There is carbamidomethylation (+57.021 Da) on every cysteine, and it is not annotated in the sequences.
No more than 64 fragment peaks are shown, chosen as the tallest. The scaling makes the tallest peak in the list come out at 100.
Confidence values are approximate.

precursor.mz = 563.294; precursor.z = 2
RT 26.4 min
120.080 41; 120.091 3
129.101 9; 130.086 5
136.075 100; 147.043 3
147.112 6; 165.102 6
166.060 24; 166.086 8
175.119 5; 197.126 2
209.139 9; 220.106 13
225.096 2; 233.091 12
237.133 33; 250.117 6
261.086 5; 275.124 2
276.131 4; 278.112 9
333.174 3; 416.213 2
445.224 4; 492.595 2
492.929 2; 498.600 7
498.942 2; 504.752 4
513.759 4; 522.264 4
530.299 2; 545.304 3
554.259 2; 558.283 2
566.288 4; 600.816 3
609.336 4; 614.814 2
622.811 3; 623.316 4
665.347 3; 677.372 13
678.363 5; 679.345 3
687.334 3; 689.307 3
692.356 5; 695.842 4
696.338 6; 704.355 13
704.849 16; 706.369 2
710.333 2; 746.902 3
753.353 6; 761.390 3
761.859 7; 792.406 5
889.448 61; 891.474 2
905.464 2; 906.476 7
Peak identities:
* 175.119 = y1
* 530.299 = y5
* 677.372 = y6
* 792.406 = y7
* 889.448 = y8
* 445.224 = y8++
* 513.759 = y9++
* 237.133 = b2
* 504.752 = y9-H2O++
* 209.139 = a2
* 120.080 = imm F
Match: VHPDFGNALR (0.99)
Modifications: none
Elemental formula: C50H76N16O14
Explained intensity: 33%
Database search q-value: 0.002

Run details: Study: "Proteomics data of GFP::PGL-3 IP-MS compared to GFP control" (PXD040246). Species sampled: Caenorhabditis elegans. Recorded for this sample: material: embryos; treatment: heat stress (26 °C); extract: GFP-Trap immunoprecipitation. Proteins were subjected to digestion with trypsin. Run on Orbitrap Exploris 480, fragmented with HCD.